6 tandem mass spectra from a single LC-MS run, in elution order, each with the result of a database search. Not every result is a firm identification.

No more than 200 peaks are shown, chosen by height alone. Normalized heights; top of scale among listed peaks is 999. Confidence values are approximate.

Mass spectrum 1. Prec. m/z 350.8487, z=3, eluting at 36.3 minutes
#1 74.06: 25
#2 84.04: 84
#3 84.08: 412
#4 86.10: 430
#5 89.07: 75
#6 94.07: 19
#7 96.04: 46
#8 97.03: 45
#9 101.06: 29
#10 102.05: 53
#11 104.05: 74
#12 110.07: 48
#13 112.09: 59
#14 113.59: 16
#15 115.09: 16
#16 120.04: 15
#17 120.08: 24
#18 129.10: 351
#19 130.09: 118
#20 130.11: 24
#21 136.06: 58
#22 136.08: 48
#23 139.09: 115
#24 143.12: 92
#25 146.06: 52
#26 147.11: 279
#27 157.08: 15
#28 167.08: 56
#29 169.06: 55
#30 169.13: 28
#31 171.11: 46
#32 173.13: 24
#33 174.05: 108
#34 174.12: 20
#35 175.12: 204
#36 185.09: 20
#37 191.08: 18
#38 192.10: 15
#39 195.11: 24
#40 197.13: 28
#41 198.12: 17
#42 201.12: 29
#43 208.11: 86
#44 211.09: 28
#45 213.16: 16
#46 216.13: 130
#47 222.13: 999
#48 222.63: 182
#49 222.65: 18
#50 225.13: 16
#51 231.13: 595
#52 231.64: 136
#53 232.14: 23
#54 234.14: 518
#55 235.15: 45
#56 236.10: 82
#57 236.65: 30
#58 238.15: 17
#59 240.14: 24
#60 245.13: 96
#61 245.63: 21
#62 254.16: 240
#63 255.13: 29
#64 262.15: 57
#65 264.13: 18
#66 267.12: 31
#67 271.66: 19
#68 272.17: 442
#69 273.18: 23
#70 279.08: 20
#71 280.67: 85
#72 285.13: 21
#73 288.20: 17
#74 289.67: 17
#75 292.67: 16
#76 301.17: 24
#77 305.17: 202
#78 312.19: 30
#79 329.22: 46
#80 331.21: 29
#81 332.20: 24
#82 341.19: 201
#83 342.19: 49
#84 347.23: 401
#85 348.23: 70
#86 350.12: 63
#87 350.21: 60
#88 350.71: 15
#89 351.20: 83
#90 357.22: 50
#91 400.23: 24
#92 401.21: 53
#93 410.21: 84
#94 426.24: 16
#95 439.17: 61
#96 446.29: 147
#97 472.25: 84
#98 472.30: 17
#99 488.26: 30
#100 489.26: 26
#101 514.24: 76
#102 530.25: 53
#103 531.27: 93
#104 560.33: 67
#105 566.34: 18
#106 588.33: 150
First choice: RPSS(+79.97)PVISK
ID confidence: 98%
Mass error: -2.7 ppm
Identified fragments: y1++ 74.06, imm. K-NH3 84.08, imm. L/I 86.10, imm. R-NH3 112.09, y1-H2O 129.10, y1-NH3 130.09, y1-H2O iso1 130.11, y1 147.11, y3++ 174.12, y2-H2O 216.13, y2 234.14, y2 iso1 235.15, b2 254.16, y3-H2O 329.22, b3 341.19, b3 iso1 342.19, y3 347.23, y3 iso1 348.23, b4-H3PO4 410.21, y4 446.29

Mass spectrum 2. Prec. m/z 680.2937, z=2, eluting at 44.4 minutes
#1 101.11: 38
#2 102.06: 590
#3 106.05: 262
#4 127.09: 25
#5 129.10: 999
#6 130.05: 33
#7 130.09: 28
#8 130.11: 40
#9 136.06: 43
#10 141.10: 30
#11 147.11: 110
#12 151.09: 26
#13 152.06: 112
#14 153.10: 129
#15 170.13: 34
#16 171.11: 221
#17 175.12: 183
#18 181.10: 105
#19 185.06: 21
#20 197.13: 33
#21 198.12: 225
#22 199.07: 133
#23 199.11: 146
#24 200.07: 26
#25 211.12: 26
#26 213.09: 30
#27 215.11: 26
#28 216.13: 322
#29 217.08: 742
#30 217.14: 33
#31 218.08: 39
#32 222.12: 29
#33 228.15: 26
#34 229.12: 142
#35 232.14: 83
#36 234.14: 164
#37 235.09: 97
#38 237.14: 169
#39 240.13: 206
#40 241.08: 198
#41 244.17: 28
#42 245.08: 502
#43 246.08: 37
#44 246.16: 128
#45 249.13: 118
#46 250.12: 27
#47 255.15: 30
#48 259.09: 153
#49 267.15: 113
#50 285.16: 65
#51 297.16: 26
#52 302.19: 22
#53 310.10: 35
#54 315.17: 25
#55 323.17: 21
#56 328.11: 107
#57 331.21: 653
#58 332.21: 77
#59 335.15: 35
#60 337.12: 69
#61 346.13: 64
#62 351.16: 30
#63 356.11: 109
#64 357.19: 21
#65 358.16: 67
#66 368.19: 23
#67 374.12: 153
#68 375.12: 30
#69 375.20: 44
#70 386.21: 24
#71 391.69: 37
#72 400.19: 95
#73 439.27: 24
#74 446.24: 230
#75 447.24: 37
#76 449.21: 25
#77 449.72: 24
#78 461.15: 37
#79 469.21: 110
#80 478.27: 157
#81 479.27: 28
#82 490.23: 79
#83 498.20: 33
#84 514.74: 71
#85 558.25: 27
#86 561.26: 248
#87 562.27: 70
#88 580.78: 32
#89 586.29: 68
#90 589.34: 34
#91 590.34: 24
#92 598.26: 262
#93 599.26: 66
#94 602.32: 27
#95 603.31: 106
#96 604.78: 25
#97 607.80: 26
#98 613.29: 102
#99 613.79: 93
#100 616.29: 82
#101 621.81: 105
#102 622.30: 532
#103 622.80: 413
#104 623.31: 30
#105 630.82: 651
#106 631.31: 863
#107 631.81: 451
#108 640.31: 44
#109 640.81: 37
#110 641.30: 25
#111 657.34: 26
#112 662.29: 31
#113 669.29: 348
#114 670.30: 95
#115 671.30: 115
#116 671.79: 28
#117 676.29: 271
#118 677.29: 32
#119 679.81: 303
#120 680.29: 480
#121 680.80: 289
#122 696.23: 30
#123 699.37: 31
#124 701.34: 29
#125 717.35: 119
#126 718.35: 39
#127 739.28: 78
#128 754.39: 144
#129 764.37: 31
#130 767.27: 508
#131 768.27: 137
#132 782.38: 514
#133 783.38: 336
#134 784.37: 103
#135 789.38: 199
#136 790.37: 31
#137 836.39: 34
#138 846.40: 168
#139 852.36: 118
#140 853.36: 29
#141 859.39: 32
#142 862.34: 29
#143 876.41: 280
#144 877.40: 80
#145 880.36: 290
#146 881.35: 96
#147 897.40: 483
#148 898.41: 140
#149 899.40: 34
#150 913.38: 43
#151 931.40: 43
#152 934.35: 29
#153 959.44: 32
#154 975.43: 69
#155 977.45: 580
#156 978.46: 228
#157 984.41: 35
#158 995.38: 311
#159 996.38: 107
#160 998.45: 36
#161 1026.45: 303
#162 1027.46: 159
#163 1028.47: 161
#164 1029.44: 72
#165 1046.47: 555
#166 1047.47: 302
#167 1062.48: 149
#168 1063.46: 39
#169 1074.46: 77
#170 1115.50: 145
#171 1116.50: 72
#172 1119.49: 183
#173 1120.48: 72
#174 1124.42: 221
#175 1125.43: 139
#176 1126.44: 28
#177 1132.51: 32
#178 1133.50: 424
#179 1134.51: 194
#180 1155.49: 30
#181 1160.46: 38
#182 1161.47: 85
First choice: KSS(+79.97)TSIDDDVGR
ID confidence: 95%
Mass error: +1.0 ppm
Identified fragments: a1 101.11, y1 175.12, b2-H2O 198.12, b2-NH3 199.11, y2-NH3 215.11, b2 216.13, b2 iso1 217.14, y2 232.14, b3-H3PO4 285.16, y3 331.21, y3 iso1 332.21, b4-H3PO4 386.21, y4 446.24, y4 iso1 447.24, y5 561.26, y5 iso1 562.27, y6 676.29, y6 iso1 677.29, precursor++ 680.29, precursor++ iso1 680.80, b7-H3PO4 701.34, y7 789.38, y7 iso1 790.37, y8 876.41, b9-H3PO4 931.40, y9-H2O 959.44, y9 977.45, y9 iso1 978.46, y10-H3PO4 1046.47, y10-H3PO4 iso1 1047.47, y11-H3PO4 1133.50

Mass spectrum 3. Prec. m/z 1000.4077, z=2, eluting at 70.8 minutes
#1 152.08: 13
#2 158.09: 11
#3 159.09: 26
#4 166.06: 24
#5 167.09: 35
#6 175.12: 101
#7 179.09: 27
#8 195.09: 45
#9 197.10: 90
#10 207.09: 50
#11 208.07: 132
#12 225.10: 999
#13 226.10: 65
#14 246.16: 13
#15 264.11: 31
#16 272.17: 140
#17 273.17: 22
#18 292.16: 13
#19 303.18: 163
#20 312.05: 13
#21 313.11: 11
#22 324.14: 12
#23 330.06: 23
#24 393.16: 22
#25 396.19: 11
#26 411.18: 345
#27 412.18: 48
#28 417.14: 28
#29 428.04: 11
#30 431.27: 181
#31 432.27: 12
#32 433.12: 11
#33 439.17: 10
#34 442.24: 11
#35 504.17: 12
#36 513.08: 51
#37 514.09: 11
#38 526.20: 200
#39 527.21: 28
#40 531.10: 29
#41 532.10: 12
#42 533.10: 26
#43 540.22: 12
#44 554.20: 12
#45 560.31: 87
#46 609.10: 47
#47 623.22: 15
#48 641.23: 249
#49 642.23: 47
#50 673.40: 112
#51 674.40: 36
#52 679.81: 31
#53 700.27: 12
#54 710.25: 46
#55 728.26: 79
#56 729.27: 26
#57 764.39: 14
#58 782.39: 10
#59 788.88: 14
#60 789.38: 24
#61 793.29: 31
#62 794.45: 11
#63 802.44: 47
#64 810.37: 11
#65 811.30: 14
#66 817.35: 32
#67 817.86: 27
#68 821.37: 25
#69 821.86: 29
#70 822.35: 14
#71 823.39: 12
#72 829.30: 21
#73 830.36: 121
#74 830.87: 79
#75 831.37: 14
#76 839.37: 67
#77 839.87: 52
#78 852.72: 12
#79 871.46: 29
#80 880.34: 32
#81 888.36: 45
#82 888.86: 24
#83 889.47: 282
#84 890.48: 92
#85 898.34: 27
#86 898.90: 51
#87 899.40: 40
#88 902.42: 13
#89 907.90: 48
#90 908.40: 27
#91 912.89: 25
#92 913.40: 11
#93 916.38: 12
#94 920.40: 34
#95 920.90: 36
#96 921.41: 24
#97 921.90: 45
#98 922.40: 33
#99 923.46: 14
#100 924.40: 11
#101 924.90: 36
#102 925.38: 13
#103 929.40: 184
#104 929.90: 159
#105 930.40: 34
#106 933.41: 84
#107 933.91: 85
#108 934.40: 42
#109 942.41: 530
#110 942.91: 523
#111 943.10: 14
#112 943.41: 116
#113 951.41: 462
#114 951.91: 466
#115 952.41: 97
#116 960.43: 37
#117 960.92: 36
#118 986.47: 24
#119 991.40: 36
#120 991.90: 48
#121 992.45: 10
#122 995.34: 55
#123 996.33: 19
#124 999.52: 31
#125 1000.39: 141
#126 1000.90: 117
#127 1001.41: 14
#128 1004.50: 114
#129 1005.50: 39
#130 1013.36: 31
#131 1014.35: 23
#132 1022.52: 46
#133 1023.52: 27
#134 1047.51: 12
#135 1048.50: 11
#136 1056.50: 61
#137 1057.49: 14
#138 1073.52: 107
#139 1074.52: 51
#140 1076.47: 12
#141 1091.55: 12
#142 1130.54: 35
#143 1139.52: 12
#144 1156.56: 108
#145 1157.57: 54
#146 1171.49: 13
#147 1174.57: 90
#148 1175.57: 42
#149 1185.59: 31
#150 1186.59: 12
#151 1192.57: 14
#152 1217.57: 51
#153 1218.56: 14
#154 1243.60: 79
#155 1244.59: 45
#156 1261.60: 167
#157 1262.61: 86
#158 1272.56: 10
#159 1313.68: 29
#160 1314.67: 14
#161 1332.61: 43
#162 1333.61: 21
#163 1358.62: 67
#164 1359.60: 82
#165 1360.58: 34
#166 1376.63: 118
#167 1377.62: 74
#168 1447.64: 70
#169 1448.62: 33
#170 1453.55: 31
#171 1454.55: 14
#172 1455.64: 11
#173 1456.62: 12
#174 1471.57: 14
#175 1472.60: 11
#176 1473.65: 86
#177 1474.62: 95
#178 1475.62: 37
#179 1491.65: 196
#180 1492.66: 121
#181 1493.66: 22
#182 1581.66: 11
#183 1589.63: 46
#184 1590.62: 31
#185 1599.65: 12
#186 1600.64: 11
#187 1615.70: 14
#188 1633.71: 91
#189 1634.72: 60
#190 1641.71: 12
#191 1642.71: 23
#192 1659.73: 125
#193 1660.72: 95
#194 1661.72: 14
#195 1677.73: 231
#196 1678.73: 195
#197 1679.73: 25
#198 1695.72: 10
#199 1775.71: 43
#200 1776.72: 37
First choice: SHWDDSTS(+79.97)DSELEKGAR
ID confidence: 98%
Mass error: +2.6 ppm
Identified fragments: y1-NH3 158.09, imm. W 159.09, y1 175.12, a2 197.10, b2-H2O 207.09, b2 225.10, b2 iso1 226.10, y2 246.16, y3 303.18, int. HW 324.14, b3-H2O 393.16, b3 411.18, b3 iso1 412.18, int. WDD 417.14, y4 431.27, y4 iso1 432.27, int. HWD 439.17, int. WDDS 504.17, b4 526.20, b4 iso1 527.21, int. HWDD 554.20, y5 560.31, b5-H2O 623.22, b5 641.23, b5 iso1 642.23, y6 673.40, y6 iso1 674.40, a6 700.27, b6-H2O 710.25, b6 728.26, y7 802.44, b7-H2O 811.30, b7 829.30, y15-H3PO4++ 839.37, y15-H3PO4++ iso1 839.87, y8-H2O 871.46, y15++ 888.36, y15++ iso1 888.86, y8 889.47, y8 iso1 890.48, b8-H3PO4 898.34, y16-H3PO4++ 907.90, y16-H3PO4++ iso1 908.40, precursor-H3PO4++ 951.41, precursor-H3PO4++ iso1 951.91, precursor-H3PO4++ iso2 952.41, precursor-H2O++ 991.40, precursor-H2O++ iso1 991.90, y9 1004.50, y9 iso1 1005.50, b9-H3PO4 1013.36, y10-H3PO4 1073.52, y10-H3PO4 iso1 1074.52, y10 1171.49, y11-H3PO4 1174.57, y11-H3PO4 iso1 1175.57, y12-H3PO4 1261.60, y12-H3PO4 iso1 1262.61, y13-H3PO4 1376.63, b13-H3PO4 1471.57, y14-H3PO4 1491.65, y14-H3PO4 iso1 1492.66, y14-H3PO4 iso2 1493.66, y14 1589.63, y14 iso1 1590.62, b14-H3PO4 1599.65, b14-H3PO4 iso1 1600.64, y15-H3PO4 1677.73, y15-H3PO4 iso1 1678.73, y15-H3PO4 iso2 1679.73, y15 1775.71, y15 iso1 1776.72

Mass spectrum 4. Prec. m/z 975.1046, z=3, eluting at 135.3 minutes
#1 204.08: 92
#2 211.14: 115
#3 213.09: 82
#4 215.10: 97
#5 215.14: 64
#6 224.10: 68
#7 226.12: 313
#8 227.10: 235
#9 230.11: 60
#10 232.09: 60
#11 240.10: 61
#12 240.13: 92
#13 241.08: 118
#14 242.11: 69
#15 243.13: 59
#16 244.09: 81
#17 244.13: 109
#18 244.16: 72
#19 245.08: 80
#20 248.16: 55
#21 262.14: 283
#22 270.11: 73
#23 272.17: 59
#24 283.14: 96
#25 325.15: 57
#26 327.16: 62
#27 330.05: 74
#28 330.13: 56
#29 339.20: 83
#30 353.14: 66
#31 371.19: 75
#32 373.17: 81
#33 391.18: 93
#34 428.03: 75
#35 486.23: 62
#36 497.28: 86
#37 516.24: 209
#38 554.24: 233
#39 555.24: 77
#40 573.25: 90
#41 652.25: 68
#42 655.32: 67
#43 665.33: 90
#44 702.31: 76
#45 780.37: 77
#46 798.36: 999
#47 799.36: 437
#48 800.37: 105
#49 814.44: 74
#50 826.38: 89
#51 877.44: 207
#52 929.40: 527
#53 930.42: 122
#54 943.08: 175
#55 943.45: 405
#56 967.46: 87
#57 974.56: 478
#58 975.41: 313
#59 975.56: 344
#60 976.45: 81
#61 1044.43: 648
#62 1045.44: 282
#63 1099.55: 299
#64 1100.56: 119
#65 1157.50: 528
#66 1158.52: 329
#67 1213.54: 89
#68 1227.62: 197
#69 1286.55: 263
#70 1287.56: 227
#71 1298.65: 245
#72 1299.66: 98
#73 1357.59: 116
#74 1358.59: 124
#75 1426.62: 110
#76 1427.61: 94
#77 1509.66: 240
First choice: VDDKDKIEGVGAATS(+79.97)AELDMPFYEDK
ID confidence: 85%
Runners-up: VDDKDKIEGVGAAT(+79.97)SAELDMPFYEDK, 15%
Localization is not certain.
Mass error: +1.3 ppm
Identified fragments, taking the likeliest candidate: b2 215.10, int. IE-CO 215.14, int. IE 243.13, y2-H2O 244.13, int. ED 245.08, y2 262.14, b3 330.13, y3-H2O 373.17, y3 391.18, y4 554.24, y4 iso1 555.24, b5 573.25, int. PFYED 652.25, y6 798.36, y6 iso1 799.36, y6 iso2 800.37, b7 814.44, y7 929.40, b8 943.45, y8 1044.43, y8 iso1 1045.44, b10 1099.55, b10 iso1 1100.56, y9 1157.50, b12 1227.62, y10 1286.55, y10 iso1 1287.56, b13 1298.65, b13 iso1 1299.66, y11 1357.59, y11 iso1 1358.59, y12-H3PO4 1426.62, y12-H3PO4 iso1 1427.61

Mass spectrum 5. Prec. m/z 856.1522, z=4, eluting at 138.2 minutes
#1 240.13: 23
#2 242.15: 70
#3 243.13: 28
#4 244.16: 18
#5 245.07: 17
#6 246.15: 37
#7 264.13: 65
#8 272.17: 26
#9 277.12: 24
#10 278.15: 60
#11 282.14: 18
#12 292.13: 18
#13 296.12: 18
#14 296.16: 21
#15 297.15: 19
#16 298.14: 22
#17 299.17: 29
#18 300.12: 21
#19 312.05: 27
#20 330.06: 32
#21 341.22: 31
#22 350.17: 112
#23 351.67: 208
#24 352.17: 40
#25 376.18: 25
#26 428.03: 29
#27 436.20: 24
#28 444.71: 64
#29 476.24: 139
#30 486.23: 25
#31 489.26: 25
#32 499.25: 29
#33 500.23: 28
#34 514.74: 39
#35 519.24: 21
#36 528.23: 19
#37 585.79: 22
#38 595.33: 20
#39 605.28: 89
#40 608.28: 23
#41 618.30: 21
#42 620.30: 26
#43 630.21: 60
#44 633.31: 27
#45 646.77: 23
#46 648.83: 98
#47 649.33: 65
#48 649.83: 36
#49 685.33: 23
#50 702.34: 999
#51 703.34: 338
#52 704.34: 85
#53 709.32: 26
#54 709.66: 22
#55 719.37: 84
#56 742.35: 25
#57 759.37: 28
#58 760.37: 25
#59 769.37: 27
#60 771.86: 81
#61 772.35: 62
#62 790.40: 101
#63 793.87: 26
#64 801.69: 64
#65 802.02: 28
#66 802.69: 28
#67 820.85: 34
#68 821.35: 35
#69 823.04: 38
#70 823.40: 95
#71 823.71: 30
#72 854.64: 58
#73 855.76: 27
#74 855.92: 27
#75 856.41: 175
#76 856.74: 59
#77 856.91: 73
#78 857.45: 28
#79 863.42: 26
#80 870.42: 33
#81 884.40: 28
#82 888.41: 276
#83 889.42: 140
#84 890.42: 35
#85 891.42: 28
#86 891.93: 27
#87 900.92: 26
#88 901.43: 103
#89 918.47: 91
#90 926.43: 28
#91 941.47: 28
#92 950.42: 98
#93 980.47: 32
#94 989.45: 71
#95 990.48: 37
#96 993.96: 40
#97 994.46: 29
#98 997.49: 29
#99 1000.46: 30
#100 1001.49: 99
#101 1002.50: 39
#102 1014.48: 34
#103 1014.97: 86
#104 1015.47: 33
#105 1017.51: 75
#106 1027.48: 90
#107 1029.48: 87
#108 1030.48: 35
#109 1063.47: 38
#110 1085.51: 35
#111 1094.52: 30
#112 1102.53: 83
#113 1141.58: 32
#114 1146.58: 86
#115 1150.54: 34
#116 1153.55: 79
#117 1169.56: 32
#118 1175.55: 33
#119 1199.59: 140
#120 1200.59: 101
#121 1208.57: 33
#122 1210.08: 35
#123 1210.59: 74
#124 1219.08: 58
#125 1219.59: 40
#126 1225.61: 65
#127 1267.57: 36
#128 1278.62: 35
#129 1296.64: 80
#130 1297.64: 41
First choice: ERSEKEAQS(+79.97)PSPPHPISMGPPTLWPETEAR
ID confidence: 40%
Runners-up: ERSEKEAQSPS(+79.97)PPHPISMGPPTLWPETEAR, 35%; ERS(+79.97)EKEAQSPSPPHPISMGPPTLWPETEAR, 10%
Localization is not certain.
Identified fragments, taking the likeliest candidate: y2 246.15, int. PSP-H2O 264.13, int. PPT-H2O 278.15, int. PSP 282.14, int. PPT 296.16, y6++ 351.67, y6++ iso1 352.17, y7-NH3++ 436.20, y7++ 444.71, y4 476.24, int. PISMG 486.23, int. PETEA 528.23, y5 605.28, b11-NH3++ 646.77, y11++ 648.83, y11++ iso1 649.33, y6 702.34, y6 iso1 703.34, y6 iso2 704.34, b19+++ 709.32, b19+++ iso1 709.66, b6 759.37, b6 iso1 760.37, b14-H3PO4++ 771.86, b14++ 820.85, b14++ iso1 821.35, y7-H2O 870.42, y7 888.41, y7 iso1 889.42, y7 iso2 890.42, y7 iso3 891.42, y8 1001.49, y8 iso1 1002.50, b19-H3PO4++ 1014.48, b9-H3PO4 1027.48, b19++ 1063.47, y9-NH3 1085.51, y9 1102.53, y10 1199.59, y10 iso1 1200.59, b23++ 1267.57, y11-H2O 1278.62, y11 1296.64, y11 iso1 1297.64

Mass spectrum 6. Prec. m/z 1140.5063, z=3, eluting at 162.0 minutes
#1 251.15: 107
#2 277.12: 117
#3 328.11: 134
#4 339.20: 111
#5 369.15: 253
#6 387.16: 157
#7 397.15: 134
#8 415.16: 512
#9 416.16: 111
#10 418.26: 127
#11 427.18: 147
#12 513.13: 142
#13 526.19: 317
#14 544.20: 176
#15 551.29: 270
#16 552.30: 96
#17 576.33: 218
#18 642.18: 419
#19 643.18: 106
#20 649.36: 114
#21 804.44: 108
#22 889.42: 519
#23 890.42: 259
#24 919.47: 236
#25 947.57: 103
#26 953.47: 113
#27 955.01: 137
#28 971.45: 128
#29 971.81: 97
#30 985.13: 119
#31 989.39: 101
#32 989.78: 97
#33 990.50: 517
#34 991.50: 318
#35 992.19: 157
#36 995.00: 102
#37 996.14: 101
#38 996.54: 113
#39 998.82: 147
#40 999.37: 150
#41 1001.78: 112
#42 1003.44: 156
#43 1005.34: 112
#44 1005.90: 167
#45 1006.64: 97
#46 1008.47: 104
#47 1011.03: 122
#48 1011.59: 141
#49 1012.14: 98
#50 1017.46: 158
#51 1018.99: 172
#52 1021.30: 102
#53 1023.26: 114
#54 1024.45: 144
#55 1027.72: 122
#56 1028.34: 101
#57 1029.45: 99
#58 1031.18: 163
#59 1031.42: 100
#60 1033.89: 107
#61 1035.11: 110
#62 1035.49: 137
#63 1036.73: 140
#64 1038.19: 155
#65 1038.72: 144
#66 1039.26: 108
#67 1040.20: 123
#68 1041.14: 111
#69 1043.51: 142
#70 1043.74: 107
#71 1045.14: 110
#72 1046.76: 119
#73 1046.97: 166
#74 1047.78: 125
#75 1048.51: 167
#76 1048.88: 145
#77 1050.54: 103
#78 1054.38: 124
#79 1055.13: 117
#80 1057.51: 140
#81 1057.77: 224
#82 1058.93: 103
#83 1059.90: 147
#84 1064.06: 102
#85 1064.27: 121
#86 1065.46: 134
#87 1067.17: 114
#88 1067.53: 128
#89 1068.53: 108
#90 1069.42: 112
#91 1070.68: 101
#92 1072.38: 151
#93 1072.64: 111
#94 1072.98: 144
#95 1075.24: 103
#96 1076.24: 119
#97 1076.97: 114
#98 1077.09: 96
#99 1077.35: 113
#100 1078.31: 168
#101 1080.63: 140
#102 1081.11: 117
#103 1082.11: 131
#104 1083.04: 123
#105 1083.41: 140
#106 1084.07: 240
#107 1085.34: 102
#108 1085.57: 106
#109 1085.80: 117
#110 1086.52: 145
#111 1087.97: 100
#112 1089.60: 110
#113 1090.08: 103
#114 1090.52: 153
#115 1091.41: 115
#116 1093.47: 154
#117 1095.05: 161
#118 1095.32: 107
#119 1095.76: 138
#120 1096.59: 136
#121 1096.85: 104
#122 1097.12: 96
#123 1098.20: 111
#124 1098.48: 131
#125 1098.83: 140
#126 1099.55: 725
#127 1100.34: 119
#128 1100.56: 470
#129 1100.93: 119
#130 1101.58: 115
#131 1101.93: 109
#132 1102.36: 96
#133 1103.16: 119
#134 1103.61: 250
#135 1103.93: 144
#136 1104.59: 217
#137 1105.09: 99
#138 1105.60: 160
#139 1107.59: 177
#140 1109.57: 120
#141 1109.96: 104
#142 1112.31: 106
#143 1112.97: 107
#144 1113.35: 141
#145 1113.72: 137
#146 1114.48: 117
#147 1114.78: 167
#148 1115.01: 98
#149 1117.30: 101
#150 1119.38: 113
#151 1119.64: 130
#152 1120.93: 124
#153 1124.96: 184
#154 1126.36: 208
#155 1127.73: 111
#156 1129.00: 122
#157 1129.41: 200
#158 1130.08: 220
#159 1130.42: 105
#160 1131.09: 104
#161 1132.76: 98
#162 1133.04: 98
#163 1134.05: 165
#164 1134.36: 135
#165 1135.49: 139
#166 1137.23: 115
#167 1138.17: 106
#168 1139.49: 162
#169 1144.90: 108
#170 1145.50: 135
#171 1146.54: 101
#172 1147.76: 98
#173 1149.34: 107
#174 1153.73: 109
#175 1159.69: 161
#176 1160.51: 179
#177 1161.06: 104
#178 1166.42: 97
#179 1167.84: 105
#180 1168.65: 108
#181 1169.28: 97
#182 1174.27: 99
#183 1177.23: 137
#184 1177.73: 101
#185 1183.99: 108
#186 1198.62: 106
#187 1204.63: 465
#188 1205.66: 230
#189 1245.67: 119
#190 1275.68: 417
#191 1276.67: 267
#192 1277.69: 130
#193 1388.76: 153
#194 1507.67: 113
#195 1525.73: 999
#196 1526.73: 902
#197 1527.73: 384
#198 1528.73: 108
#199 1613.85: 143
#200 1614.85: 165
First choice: HLSNVS(+79.97)STGSIDM(+15.99)VDS(+79.97)PQLATLADEVSASLAK
ID confidence: 15%
Runners-up: HLSNVSS(+79.97)TGSIDM(+15.99)VDS(+79.97)PQLATLADEVSASLAK, 15%; HLSNVS(+79.97)STGS(+79.97)IDM(+15.99)VDSPQLATLADEVSASLAK, 10%; HLSNVSS(+79.97)TGS(+79.97)IDM(+15.99)VDSPQLATLADEVSASLAK, 10%
Localization is not certain.
Identified fragments, taking the likeliest candidate: b2 251.15, y4 418.26, b5 551.29, y11++ 552.30, y6 576.33, y8 804.44, y9 919.47, y10 990.50, y10 iso1 991.50, y11-H2O 1085.57, y11 1103.61, y21++ 1129.00, b11-H2O 1145.50, y12 1204.63, y13 1275.68, y13 iso1 1276.67, y14 1388.76, y16 1613.85, y16 iso1 1614.85

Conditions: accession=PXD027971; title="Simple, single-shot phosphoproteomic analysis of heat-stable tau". Organisms in this study: Macaca mulatta and Rattus norvegicus. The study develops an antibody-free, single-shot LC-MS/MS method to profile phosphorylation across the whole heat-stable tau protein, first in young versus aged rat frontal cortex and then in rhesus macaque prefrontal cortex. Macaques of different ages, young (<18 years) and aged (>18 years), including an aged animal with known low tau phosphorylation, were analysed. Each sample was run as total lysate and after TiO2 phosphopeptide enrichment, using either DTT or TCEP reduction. Recorded for this sample: material: dorsolateral prefrontal cortex; time: 25.3 years of age; age group: aged; extract: heat-stable fraction, TiO2 phosphopeptide enrichment. Proteins were proteolysed with trypsin. MS used: Q Exactive.